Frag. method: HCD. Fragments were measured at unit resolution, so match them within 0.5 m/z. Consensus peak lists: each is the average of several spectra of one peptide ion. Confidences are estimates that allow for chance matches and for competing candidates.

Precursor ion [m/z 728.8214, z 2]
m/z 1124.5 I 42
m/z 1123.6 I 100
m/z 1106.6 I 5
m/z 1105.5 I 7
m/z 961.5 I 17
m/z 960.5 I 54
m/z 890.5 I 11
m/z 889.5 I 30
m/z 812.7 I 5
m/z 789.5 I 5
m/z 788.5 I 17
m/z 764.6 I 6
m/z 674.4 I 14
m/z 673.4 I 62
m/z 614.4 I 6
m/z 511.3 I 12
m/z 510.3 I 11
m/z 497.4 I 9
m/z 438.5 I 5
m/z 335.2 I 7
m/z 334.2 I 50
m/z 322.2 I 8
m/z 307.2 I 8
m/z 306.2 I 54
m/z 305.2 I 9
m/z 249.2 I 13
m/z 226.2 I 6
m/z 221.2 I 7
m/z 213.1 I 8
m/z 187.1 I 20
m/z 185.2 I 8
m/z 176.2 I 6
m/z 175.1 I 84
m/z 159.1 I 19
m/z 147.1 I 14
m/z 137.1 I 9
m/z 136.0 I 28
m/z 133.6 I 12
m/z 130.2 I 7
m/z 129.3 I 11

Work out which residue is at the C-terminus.
That is arginine (R).

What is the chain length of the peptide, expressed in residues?
11 residues long.

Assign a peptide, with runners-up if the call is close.
FWYATDYGMFR
Confidence: confident

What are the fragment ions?
175.1 is y1 | 322.2 is y2 | 510.3 is y4 | 673.4 is y5 | 788.5 is y6 | 889.5 is y7 | 960.5 is y8 | 1123.6 is y9 | 334.2 is b2 | 497.4 is b3 | 305.2 is y2-NH3 | 1105.5 is y9-H2O | 306.2 is a2 | 136.0 is imm. Y | 159.1 is imm. W | 674.4 is y5 M+1 | 789.5 is y6 M+1 | 890.5 is y7 M+1 | 961.5 is y8 M+1 | 1124.5 is y9 M+1

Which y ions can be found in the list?
y1, y2, y4, y5, y6, y7, y8 and y9.

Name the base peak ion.
The peak at m/z 1123.6 is assigned to y9, which represents the last 9 residues (YATDYGMFR), charge 1+.